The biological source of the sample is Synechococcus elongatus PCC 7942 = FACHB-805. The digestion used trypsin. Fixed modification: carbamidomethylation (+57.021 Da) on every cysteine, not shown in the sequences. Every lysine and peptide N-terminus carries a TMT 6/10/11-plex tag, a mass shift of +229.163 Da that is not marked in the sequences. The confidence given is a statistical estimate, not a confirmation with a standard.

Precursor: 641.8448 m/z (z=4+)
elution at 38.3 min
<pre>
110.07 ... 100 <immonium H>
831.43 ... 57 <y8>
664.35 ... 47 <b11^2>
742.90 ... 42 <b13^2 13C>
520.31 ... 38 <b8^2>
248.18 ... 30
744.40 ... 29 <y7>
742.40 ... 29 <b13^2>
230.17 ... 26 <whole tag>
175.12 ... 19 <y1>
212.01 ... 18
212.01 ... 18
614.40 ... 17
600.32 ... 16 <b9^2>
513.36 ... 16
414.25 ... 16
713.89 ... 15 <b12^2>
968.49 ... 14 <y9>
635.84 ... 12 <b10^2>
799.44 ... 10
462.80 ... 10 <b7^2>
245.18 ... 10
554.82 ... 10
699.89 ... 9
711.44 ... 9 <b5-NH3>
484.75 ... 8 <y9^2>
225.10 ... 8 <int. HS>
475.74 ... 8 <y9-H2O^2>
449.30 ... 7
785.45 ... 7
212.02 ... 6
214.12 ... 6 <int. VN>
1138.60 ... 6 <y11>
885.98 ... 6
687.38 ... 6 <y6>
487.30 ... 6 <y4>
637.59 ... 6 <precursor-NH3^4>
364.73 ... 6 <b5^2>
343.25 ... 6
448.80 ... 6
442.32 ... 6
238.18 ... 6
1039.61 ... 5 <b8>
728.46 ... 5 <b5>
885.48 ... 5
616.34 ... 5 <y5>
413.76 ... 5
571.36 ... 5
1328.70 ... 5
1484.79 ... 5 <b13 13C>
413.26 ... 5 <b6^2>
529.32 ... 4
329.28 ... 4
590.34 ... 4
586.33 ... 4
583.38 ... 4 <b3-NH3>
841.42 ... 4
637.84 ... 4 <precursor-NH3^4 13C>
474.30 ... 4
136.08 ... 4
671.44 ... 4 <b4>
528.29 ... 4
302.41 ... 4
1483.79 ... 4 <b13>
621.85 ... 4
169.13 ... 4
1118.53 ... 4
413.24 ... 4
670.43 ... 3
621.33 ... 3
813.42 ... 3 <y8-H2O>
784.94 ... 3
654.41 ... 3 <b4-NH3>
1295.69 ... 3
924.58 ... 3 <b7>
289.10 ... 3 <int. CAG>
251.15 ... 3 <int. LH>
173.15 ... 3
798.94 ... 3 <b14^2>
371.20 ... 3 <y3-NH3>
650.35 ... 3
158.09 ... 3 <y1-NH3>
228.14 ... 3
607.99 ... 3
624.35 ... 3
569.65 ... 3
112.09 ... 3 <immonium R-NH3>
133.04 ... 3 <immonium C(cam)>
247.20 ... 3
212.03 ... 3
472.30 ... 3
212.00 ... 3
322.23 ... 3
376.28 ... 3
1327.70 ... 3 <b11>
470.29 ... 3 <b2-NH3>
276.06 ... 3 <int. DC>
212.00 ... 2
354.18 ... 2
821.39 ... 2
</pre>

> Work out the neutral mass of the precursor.
2563.350 Da = 4 × (m/z − 1.00728).

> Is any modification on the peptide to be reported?
No, nothing to report.

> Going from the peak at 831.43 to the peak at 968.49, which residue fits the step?
Measured gap 137.06 versus residue mass 137.06: a match to histidine (H).

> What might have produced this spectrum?
RTLAGPVDCAGVGLHSGAEVNVR 99%

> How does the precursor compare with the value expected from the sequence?
The theoretical value, m/z 641.8446, yields a relative error of +0.4 ppm.

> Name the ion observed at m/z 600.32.
The signal at m/z 600.32 corresponds to b9^2, namely the first 9 residues (RTLAGPVDC), charge 2+.

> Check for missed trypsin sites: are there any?
Cleavage did not occur after R1; the total is 1.